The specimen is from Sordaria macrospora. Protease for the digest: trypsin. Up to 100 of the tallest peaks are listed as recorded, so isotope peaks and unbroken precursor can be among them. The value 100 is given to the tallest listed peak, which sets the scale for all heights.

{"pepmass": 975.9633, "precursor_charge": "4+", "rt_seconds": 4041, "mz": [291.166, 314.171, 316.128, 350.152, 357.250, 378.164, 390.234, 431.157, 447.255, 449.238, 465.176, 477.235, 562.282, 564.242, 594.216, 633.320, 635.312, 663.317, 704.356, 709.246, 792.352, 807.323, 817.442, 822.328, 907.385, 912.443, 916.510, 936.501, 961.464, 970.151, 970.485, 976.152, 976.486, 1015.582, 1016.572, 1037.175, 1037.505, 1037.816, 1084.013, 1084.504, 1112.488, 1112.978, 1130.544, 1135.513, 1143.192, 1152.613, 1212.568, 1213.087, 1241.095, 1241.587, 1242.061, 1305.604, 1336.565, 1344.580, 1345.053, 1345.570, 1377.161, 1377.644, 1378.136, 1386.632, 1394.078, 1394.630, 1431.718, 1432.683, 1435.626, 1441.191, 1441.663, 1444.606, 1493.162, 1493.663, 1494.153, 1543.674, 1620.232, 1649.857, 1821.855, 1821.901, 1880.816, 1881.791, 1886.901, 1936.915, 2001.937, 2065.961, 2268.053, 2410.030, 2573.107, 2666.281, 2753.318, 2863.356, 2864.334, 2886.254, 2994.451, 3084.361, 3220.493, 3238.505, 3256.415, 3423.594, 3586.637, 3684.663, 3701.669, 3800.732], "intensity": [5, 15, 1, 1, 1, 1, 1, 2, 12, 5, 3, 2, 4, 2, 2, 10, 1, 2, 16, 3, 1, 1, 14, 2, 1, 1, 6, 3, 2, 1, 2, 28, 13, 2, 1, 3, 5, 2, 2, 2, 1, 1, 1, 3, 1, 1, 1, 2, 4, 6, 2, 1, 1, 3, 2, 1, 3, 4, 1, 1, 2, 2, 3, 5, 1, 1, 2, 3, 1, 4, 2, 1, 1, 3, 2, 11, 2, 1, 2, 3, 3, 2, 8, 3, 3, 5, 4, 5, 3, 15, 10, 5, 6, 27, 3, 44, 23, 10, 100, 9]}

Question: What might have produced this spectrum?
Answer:
* VVDYWEDIQSGKGGVTTEDGDRYEADVVIAADGVGSK | 99%

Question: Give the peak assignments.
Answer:
291.166  y3
314.171  b3
316.128  internal-WE
350.152  internal-YW
378.164  internal-VDY
390.234  y4
431.157  internal-WED
447.255  y5
449.238  a4
465.176  internal-DYW
477.235  b4
562.282  y6
564.242  internal-VDYW
594.216  internal-DYWE
633.320  y7
663.317  b5
704.356  y8
792.352  b6
817.442  y9
907.385  b7
916.510  y10
1015.582  y11
1037.175  y31 3+
1037.505  y31 3+ isotope
1084.013  y21 2+
1212.568  y24 2+
1241.095  y25 2+
1241.587  y25 2+ isotope
1377.161  y28 2+
1432.683  y29-NH3 2+
1441.191  y29 2+
1493.162  b27 2+
1493.663  b27 2+ isotope
1494.153  b27 2+ 2nd isotope
1649.857  y16
1821.901  y18
1936.915  y19
2065.961  y20
2268.053  y22
2666.281  y27
2753.318  y28
2863.356  y29-H2O
2886.254  b26
2994.451  y30
3084.361  b28
3220.493  y32-H2O
3238.505  y32
3684.663  y35-H2O

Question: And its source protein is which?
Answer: Uncharacterized protein (SMACR_07760, A0A8S8ZPT6), residues 152 to 188.

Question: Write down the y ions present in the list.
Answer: y3, y4, y5, y6, y7, y8, y9, y10, y11, y16, y18, y19, y20, y21, y22, y24, y25, y27, y28, y29, y30, y31 and y32.

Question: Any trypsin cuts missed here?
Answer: The missed-cleavage count is 2, with no cut after K12 and R22.

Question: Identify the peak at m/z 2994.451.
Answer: You are looking at y30 at m/z 2994.451, which corresponds to the last 30 residues (IQSGKGGVTTEDGDRYEADVVIAADGVGSK), charge 1+.